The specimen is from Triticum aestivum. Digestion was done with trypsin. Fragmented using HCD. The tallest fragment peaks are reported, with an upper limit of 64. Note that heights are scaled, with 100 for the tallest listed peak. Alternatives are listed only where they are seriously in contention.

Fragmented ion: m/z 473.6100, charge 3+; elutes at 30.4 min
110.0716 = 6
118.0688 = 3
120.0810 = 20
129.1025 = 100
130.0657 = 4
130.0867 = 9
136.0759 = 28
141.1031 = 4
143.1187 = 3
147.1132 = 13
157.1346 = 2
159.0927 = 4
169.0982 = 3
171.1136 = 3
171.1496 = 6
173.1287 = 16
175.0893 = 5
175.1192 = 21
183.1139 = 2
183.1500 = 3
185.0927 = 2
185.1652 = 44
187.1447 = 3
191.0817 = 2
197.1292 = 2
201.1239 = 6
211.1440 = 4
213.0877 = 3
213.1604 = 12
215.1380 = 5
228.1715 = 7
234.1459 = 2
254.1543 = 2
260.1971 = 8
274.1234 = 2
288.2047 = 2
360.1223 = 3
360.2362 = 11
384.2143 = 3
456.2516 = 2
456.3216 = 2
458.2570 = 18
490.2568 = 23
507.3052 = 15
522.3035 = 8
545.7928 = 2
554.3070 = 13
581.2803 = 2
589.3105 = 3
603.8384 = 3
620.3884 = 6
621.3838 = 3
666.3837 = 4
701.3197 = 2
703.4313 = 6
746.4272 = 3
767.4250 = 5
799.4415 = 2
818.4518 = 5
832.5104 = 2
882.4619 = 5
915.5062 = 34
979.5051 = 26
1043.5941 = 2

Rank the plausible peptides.
1. LVVKPDM[+15.9949]LFGKR	very strong

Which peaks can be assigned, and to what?
120.0810 = immonium F; 175.1192 = y1; 185.1652 = a2; 213.1604 = b2; 254.1543 = y4(2+); 360.1223 = internal PDM[+15.9949]; 360.2362 = y3; 384.2143 = y6(2+); 458.2570 = y8-CH4SO(2+); 490.2568 = y8(2+); 507.3052 = y4; 522.3035 = y9-CH4SO(2+); 545.7928 = y9-NH3(2+); 554.3070 = y9(2+); 603.8384 = y10(2+); 620.3884 = y5; 703.4313 = y6-CH4SO; 767.4250 = y6; 799.4415 = b7; 818.4518 = y7-CH4SO; 915.5062 = y8-CH4SO; 979.5051 = y8

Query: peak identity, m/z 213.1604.
The annotation at m/z 213.1604 is b2, which stands for the first 2 residues (LV), charge 1+.

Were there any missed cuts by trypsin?
1: after K11.